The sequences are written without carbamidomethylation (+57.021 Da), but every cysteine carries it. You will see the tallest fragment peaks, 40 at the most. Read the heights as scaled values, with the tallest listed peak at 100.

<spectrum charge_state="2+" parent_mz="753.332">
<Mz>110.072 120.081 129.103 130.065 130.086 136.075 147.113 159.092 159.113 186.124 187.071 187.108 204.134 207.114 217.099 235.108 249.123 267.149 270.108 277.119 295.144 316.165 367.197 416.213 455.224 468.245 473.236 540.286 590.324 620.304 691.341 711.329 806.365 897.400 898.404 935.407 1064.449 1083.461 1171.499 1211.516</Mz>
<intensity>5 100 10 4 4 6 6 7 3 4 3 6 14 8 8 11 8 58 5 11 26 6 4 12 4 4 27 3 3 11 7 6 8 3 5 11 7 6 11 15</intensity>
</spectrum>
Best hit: FFFEEDAFGPDGK
Confidence in the match: 99%
Other possibilities: nothing close
Elemental formula: C72H92N14O22
Calculated mass: 1504.6511 Da
Protein's organism: Verticillium dahliae
Precursor neutral mass: 1504.649 Da
Ions assigned:
147.11,y1
204.13,y2
416.21,y4
473.24,y5
620.30,y6
691.34,y7
806.37,y8
935.41,y9
1064.45,y10
1211.52,y11
295.14,b2
129.10,y1-H2O
130.09,y1-NH3
186.12,y2-H2O
187.11,y2-NH3
455.22,y5-H2O
267.15,a2
187.07,DA internal
249.12,FE-CO internal
270.11,GPD internal
277.12,FE internal
120.08,Imm-F

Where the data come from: Sample species: Verticillium dahliae JR2. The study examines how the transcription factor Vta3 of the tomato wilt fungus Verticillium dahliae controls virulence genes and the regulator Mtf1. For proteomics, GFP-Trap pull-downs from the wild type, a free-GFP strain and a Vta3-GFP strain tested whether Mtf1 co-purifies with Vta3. Experimental condition: strain: JR2; material: mycelium; medium: potato dextrose medium; time: 5 days growth; extract: GFP-Trap pull-down eluate. Proteins were cut into peptides with trypsin. The experiment used Q Exactive HF as its mass spectrometer. Peaks come from MaxQuant's processed lists, in which most multiply charged fragments are given as 1+.